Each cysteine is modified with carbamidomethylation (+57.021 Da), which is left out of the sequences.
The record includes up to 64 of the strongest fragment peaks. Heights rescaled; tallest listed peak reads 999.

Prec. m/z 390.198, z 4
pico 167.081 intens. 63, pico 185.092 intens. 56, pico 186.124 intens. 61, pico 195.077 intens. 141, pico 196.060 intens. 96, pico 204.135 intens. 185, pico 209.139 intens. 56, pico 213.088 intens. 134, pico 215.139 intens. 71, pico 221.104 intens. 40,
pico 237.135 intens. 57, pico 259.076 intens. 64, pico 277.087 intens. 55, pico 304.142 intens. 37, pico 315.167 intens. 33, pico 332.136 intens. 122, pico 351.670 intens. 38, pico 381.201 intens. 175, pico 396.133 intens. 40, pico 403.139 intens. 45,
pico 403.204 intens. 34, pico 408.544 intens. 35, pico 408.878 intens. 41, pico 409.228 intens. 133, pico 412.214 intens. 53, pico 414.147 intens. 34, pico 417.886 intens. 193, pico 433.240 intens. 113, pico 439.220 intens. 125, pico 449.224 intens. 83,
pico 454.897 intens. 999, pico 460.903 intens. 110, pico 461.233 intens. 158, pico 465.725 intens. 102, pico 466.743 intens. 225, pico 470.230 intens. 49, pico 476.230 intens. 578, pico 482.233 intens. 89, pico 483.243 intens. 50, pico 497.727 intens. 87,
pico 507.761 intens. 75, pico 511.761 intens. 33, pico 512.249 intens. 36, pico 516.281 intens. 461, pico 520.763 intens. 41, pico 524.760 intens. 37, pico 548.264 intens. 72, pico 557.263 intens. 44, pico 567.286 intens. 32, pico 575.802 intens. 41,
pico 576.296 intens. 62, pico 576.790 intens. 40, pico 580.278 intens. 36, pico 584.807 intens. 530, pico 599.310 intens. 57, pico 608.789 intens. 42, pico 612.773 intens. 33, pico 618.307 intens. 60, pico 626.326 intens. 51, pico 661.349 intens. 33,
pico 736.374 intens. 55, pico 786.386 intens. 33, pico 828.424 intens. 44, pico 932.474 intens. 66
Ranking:
* IEM[+15.9949]HVDRLDTQGK [almost certain, 99%]
Chemical formula: C64H108N20O23S | From protein: Uncharacterized protein (RvY_03214-1, A0A1D1UMC1)
Peaks accounted for: y2 at 204.135, y4 at 433.240, y5 at 548.264, y6 at 661.349, y7(2+) at 409.228, y8 at 932.474, y8(2+) at 466.743, y9(2+) at 516.281, y10(2+) at 584.807, y11(3+) at 439.220, y12(3+) at 482.233, b7(2+) at 449.224, y2-H2O at 186.124, y3-NH3 at 315.167, y9-NH3(2+) at 507.761, y10-H2O(2+) at 575.802, y10-NH3(2+) at 576.296, a2 at 215.139, internal-EM[+15.9949]H-H2O at 396.133, internal-EM[+15.9949]H at 414.147

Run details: The study's record names Ramazzottius varieornatus and Hypsibius exemplaris. Proteins were digested with trypsin. Precursors were fragmented using HCD; instrument: Orbitrap Exploris 480.